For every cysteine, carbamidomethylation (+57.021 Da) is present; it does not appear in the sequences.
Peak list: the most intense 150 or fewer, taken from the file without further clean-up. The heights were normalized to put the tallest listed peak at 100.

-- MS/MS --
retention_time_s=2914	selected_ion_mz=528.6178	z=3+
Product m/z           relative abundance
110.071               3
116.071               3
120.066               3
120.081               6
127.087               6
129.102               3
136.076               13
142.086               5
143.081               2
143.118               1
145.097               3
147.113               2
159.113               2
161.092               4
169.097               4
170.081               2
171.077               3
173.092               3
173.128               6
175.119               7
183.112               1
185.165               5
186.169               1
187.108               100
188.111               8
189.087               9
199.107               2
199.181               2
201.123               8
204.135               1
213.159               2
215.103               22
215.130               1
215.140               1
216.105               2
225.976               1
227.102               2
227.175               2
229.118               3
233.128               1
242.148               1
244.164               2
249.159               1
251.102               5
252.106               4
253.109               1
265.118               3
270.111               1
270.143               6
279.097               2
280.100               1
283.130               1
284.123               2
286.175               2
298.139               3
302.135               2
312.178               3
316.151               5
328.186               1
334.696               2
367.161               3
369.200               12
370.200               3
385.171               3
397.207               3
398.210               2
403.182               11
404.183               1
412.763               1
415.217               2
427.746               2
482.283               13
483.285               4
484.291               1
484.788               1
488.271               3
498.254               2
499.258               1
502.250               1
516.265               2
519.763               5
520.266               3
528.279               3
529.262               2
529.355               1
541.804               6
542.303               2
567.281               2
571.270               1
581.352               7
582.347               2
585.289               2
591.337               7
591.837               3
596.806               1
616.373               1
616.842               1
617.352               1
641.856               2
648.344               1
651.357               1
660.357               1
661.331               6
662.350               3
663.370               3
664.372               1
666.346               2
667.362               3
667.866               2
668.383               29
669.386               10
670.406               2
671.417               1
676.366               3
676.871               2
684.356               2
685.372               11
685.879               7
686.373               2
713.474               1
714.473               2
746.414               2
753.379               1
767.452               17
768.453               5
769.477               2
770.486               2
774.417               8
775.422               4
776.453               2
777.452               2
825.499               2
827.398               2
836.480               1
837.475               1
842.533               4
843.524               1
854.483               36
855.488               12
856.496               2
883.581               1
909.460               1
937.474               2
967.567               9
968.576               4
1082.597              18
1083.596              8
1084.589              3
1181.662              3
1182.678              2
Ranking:
* DVSTVDLSVSVLGHR - 99%
Calculated monoisotopic mass: 1582.8315 Da
Cleavages seen: 13 of 14
Measured neutral mass: 1582.832 Da
Labelled peaks:
Imm-H: 110.071
internal ST-CO: 161.092
internal ST-H2O: 171.077
internal TV-CO: 173.128
y1: 175.119
internal TV-H2O: 183.112
internal VL-CO: 185.165
internal VL-CO M+1: 186.169
a2: 187.108
a2 M+1: 188.111
internal ST: 189.087
internal TV: 201.123
internal VL: 213.159
b2: 215.103
b2 M+1: 216.105
internal DL: 229.118
b3-H2O: 284.123
internal VSV: 286.175
internal TVD-H2O: 298.139
b3: 302.135
y2: 312.178
internal TVD: 316.151
internal VDL: 328.186
y6 2+: 334.696
y3: 369.200
y3 M+1: 370.200
b4-H2O: 385.171
b4: 403.182
b4 M+1: 404.183
internal VDLS: 415.217
y8 2+: 427.746
y4: 482.283
y4 M+1: 483.285
y4 M+2: 484.291
b5: 502.250
y10 2+: 541.804
y10 2+ M+1: 542.303
y5: 581.352
y11 2+: 591.337
y11 2+ M+1: 591.837
y12 2+: 641.856
y6-NH3: 651.357
y6: 668.383
y6 M+1: 669.386
y13-H2O 2+: 676.366
y13-H2O 2+ M+1: 676.871
y13 2+: 685.372
y13 2+ M+1: 685.879
y7: 767.452
y7 M+1: 768.453
y8-H2O: 836.480
y8: 854.483
y8 M+1: 855.488
y8 M+2: 856.496
y9: 967.567
y9 M+1: 968.576
y10: 1082.597
y10 M+1: 1083.596
y11: 1181.662

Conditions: This sample is of Scophthalmus maximus origin. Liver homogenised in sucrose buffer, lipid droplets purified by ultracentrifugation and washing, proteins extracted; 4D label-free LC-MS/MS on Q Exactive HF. Sample details: material: liver lipid droplets; time: 48 hours post-injection; treatment: PBS injection (control). Cleaved with trypsin. The spectra come from Q Exactive HF, and fragmentation was by HCD.